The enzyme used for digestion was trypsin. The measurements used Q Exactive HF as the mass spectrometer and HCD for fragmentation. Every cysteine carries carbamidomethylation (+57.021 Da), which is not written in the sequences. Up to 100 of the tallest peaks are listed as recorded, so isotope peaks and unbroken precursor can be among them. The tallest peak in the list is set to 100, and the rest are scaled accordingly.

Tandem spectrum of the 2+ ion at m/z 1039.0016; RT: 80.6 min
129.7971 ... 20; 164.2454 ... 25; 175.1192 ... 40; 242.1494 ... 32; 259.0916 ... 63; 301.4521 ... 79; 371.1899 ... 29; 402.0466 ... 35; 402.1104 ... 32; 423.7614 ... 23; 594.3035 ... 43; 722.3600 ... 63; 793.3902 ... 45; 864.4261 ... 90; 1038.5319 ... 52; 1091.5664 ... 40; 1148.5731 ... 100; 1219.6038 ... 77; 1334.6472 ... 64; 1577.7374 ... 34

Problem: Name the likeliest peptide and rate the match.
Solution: EELQSGVDAGNIAAQQYQR
Estimated probability: 99%
Also possible: none found

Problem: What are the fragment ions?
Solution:
  1148.57 y10
  864.43 y7
  1219.60 y11
  1334.65 y12
  259.09 b2
  722.36 y5
  793.39 y6
  594.30 y4
  1091.57 y9
  175.12 y1
  1577.74 y15
  242.15 int. LQ
  371.19 int. ELQ

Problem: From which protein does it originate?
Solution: Ras GTPase-activating-like protein IQGAP1 (ZNF774, A0A8D1QUC7), residues 421 to 439 (shared; other genes: 5).

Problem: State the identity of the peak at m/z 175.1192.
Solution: m/z 175.1192: y1, the last residue (R), charge 1+.